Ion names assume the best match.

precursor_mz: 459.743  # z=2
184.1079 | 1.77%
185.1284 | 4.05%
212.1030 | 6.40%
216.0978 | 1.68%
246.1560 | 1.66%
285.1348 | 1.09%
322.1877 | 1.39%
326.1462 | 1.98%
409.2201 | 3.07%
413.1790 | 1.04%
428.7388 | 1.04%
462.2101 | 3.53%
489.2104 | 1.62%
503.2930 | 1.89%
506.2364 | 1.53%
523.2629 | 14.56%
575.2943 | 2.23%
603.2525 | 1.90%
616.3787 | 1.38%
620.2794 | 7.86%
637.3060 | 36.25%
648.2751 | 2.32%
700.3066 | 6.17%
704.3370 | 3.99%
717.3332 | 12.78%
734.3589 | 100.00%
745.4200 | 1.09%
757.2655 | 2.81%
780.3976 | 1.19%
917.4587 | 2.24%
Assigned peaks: 322.1877 = y2 +FR, 409.2201 = y3 +S, 523.2629 = y4 +N, 637.3060 = y5 +N, 734.3589 = y6 +P, 185.1284 = b2 +AI, 506.2364 = y4-NH3, 620.2794 = y5-NH3, 717.3332 = y6-NH3, 184.1079 = int(PN-CO), 212.1030 = int(PN), 326.1462 = int(PNN), 413.1790 = int(PNNS)
Likeliest peptide: AIPNNSFR
Conf.: almost certain
Competing matches: nothing close
Calculated mass: 917.4719 Da
Backbone bonds with an ion: 5 of 7
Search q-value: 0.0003
Protein: Eukaryotic translation initiation factor 5B (FUN12, P39730)
Residues: 540-547

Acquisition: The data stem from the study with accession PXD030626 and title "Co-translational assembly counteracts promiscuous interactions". Derived from Saccharomyces cerevisiae. Sample conditions: material: affinity pull-down eluate. The peptides come from proteins digested with trypsin. Spectra were acquired on Orbitrap Fusion Lumos. Fragments with a clear isotope pattern were recalculated as singly charged ions.